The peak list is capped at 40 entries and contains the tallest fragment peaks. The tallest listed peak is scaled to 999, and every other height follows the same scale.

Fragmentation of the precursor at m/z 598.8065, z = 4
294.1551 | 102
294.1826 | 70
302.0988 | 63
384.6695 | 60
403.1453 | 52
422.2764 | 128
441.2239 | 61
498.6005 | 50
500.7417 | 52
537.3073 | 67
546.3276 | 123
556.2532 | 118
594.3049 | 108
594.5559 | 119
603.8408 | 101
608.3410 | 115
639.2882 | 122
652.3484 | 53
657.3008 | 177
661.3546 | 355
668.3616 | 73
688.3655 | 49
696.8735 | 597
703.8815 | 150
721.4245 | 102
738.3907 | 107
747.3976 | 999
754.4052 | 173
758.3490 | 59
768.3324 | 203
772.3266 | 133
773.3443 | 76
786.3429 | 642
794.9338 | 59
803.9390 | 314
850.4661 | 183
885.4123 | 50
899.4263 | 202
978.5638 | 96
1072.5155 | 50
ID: GVHFDTELTADDLKELADKFK (near certain)
Mods: none
Share of listed intensity explained: 89%
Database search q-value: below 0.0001
Protein: Pyruvate, phosphate dikinase (ppdK, A0A3E2VQK9)
Neutral mass: 2391.197 Da
Order not shown by the fragments: G1-H3, F20-K21
Peak identities: y13^2+ 747.3976; b7 786.3429; y12^2+ 696.8735; y11^2+ 661.3546; y14^2+ 803.9390; b7-H2O 768.3324; b8 899.4263; y7 850.4661; b6 657.3008; y3 422.2764; y9^2+ 546.3276; b6-H2O 639.2882; parent-NH3^4+ 594.5559; b5 556.2532; y5 608.3410; parent-H2O^4+ 594.3049; y13-H2O^2+ 738.3907; b3 294.1551; y6 721.4245; y10^2+ 603.8408; y8 978.5638; y2 294.1826; y4 537.3073; int ADD 302.0988; b4 441.2239; b7-H2O^2+ 384.6695; y14-H2O^2+ 794.9338; a7 758.3490; y11-H2O^2+ 652.3484; b9^2+ 500.7417; int TADD 403.1453; y13^3+ 498.6005; y12-NH3^2+ 688.3655

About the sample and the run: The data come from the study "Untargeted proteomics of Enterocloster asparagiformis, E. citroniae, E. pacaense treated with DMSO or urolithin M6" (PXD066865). Anaerobic cultures treated 4 h with 50 µM urolithin M6 or DMSO; cells pelleted, PBS-washed, sonicated in Tris/NaCl lysis buffer with protease inhibitors; soluble proteins analysed by untargeted LC-MS/MS on an Orbitrap Fusion. Sample conditions: material: cell lysate; treatment: vehicle (DMSO); time: 4 h. Cleaved with trypsin. Run on Orbitrap Fusion.